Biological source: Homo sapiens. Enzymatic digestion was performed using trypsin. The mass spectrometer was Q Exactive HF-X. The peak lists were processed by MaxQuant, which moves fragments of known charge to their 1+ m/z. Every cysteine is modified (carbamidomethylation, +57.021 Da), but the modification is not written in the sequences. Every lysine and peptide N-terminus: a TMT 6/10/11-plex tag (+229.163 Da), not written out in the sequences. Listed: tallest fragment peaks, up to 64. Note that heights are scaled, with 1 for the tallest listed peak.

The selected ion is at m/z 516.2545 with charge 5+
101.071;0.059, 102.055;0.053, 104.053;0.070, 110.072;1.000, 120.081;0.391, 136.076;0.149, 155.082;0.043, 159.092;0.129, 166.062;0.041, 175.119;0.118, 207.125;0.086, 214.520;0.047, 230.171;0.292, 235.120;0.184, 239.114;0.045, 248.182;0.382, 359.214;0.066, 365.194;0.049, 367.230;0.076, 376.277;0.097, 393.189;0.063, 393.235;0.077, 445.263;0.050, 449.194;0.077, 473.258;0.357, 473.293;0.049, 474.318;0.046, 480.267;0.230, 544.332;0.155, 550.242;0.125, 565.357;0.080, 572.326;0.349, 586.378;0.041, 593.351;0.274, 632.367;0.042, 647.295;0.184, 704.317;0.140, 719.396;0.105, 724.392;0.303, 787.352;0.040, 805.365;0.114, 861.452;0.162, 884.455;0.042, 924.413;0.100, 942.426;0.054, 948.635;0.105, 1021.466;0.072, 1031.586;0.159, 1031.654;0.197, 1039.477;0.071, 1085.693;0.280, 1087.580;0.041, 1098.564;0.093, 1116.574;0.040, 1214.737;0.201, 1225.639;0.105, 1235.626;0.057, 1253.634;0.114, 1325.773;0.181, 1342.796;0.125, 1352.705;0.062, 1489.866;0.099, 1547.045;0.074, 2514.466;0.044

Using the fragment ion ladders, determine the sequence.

Since the precursor at m/z 516.2545 has charge 5+, its neutral mass is 2576.236 Da.

In the y series, reading runs from the C-terminus and begins at water plus a proton (19.018):
y1 175.119: +156.101 = R
y3 449.194: +274.075 = a gap consistent with C(+57.02) + N
y4 550.242: +101.048 = T
y5 647.295: +97.053 = P
y6 704.317: +57.022 = G
y7 805.365: +101.048 = T
y8 942.426: +137.061 = H
y9 1039.477: +97.051 = P
Taking the last y ion from MH+ leaves 1537.77 = an open gap

b ions read from the N-terminal end; the starting point is a proton (1.007):
b1 393.235: +392.228 = Y with the terminal +229.16
b2 480.267: +87.032 = S
b3 593.351: +113.084 = L/I
b4 724.392: +131.041 = M
b5 861.452: +137.060 = H
b? 1116.574: +255.122 = an open gap
b? 1253.634: +137.060 = H
b? 1352.705: +99.071 = V

Given the precursor mass, the b ion at 1352.705 and the y ion at 1039.477 break bonds that are 186.07 apart: W

What the steps support is YSLMH<255.122>HVWPHTGPT<274.075>R; they leave the rest open. L is written for L/I.

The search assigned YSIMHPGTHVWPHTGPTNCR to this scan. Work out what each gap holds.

- PGT: calculated 255.122, observed 255.122
- NC[+57.0215]: calculated 274.074, observed 274.075
Its calculated mass is 2576.237 Da, and the precursor gives 2576.236.

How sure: near certain
Labelled peaks:
* 104.05 = Imm-M
* 110.07 = Imm-H
* 136.08 = Imm-Y
* 155.08 = internal-PG
* 159.09 = Imm-W
* 175.12 = y1
* 207.13 = internal-HP-CO
* 230.17 = cleaved tag
* 235.12 = internal-HP
* 239.11 = internal-TH
* 393.19 = internal-HPGT
* 393.24 = b1
* 449.19 = y3
* 480.27 = b2
* 550.24 = y4
* 565.36 = a3
* 593.35 = b3
* 647.30 = y5
* 704.32 = y6
* 724.39 = b4
* 787.35 = y7-H2O
* 805.37 = y7
* 861.45 = b5
* 924.41 = y8-H2O
* 942.43 = y8
* 1021.47 = y9-H2O
* 1039.48 = y9
* 1098.56 = b8-H2O
* 1116.57 = b8
* 1225.64 = a9
* 1235.63 = b9-H2O
* 1253.63 = b9
* 1352.71 = b10